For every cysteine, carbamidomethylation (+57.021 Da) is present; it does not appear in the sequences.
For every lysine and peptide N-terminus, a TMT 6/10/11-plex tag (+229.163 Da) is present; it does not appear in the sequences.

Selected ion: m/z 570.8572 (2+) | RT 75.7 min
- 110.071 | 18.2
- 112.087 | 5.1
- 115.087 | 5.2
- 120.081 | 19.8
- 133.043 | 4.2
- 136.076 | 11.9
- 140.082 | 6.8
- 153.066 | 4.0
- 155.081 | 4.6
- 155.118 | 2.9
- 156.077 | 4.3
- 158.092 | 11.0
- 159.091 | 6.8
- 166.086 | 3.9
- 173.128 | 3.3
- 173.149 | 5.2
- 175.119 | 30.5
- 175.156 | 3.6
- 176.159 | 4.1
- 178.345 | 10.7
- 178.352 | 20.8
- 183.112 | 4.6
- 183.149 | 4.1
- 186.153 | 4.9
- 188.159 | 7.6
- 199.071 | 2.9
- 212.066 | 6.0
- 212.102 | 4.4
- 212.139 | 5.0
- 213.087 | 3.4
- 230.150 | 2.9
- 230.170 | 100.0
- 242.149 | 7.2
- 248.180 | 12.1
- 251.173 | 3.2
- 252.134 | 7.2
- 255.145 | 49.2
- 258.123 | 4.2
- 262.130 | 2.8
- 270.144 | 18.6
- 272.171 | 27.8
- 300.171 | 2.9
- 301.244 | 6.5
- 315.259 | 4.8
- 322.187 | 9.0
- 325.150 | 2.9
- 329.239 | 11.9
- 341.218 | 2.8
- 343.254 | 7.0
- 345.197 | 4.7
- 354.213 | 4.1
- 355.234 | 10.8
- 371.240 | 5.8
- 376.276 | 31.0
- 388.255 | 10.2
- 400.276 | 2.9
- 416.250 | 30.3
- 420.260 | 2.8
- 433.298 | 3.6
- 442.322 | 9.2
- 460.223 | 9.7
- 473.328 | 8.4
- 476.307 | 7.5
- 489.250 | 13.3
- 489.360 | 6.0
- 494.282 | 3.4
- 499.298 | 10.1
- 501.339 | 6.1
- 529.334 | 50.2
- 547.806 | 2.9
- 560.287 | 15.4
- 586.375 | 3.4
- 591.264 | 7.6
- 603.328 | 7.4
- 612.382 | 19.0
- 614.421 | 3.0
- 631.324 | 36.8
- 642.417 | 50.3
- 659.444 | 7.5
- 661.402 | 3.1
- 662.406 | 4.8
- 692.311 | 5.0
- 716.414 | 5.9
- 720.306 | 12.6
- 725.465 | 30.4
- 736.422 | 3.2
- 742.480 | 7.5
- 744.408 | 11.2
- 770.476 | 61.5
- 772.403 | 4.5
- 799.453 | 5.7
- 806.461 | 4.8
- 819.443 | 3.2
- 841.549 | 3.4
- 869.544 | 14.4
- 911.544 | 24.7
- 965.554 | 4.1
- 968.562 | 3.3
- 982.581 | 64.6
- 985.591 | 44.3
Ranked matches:
- WIIQVPR (confidence 0.99)
Elemental formula: C52[13C]4H90N13[15N]O11
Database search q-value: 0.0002
Stretches of unproven order: none
Peak assignments: 175.119 -> y1, 272.171 -> y2, 371.240 -> y3, 499.298 -> y4, 612.382 -> y5, 725.465 -> y6, 416.250 -> b1, 529.334 -> b2, 642.417 -> b3, 770.476 -> b4, 869.544 -> b5, 158.092 -> y1-17, 255.145 -> y2-17, 354.213 -> y3-17, 388.255 -> a1, 501.339 -> a2, 614.421 -> a3, 742.480 -> a4, 841.549 -> a5, 341.218 -> int IQV, 355.234 -> int IIQ, 112.087 -> imm. R-17, 159.091 -> imm. W, 230.170 -> tag ion

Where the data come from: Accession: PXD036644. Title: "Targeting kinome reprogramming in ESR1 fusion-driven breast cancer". The study's record names Homo sapiens and Mus musculus. Conditions of this sample: material: patient-derived xenograft tumor; clinical group: ER-positive breast cancer; fraction: 05. Protease used: trypsin. The instrument was LTQ Orbitrap, and the fragmentation method was HCD.